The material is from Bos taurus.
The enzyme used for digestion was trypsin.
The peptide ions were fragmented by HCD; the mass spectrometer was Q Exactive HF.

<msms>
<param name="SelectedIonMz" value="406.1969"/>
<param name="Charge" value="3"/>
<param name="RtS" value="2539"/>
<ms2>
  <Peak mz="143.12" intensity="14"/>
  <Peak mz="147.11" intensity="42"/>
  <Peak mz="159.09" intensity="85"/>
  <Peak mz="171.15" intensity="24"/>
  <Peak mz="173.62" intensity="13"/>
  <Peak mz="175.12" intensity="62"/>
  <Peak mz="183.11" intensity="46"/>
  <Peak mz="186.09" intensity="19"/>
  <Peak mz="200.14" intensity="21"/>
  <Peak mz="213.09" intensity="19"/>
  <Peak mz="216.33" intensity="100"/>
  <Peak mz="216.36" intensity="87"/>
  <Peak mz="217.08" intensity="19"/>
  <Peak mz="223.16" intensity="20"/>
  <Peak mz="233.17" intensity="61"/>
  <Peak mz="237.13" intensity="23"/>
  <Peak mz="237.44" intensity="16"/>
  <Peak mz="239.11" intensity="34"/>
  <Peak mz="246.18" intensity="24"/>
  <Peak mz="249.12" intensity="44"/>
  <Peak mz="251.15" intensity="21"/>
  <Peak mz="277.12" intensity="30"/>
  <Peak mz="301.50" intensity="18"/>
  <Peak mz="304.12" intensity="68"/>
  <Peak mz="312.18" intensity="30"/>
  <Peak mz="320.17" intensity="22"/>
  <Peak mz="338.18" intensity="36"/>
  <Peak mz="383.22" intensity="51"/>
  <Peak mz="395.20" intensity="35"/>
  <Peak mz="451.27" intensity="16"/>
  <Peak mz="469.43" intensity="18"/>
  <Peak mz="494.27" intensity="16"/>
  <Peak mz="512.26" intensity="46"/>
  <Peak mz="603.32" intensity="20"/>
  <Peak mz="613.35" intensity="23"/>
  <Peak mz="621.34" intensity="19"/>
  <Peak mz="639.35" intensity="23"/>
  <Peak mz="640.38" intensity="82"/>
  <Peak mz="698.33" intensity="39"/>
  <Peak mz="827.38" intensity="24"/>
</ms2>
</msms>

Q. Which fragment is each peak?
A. 159.09 = imm(W), 175.12 = y1, 233.17 = a2, 383.22 = y3, 512.26 = y4, 698.33 = y5, 312.18 = y2, 827.38 = y6

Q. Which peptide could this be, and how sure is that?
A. LFEEWEAHR, probability 0.99